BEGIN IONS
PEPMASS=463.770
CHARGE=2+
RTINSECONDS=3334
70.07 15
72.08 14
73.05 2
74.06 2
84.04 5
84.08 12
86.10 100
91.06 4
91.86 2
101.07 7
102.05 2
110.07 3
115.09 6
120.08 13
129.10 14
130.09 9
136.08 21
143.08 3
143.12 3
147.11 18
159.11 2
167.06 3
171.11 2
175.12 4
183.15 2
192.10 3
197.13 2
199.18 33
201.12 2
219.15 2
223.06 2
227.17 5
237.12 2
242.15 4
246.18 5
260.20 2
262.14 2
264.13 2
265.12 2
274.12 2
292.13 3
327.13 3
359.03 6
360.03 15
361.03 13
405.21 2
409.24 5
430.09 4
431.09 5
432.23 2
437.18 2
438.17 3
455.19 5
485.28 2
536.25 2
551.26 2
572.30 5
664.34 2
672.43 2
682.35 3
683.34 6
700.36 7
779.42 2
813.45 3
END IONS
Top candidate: LLQYYVK
Estimated probability: 99%
Modified residues: none | Elemental formula: C46H71N9O11 | Cleavages seen: 6 of 6 | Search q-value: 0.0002
Annotation: 86.10 [imm(L/I)] | 199.18 [a2] | 136.08 [imm(Y)] | 147.11 [y1] | 72.08 [imm(V)] | 129.10 [y1-H2O] | 84.08 [imm(K-NH3)] | 130.09 [y1-NH3] | 101.07 [imm(Q)] | 700.36 [y5] | 683.34 [y5-NH3] | 227.17 [b2] | 455.19 [int QYY] | 84.04 [imm(Q-NH3)] | 246.18 [y2] | 409.24 [y3] | 572.30 [y4] | 242.15 [int LQ] | 813.45 [y6] | 327.13 [int YY] | 292.13 [int QY] | 264.13 [int QY-CO] | 405.21 [int LQY]

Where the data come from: This sample is of Saccharomyces cerevisiae origin. Sample conditions: strain: S288c (ATCC 204508); material: tryptic digest of whole cells with spiked-in protein digests; spike-in mixture: sample 1. Proteolysis was carried out with trypsin. Fragment spectra were generated by HCD and measured on Q Exactive.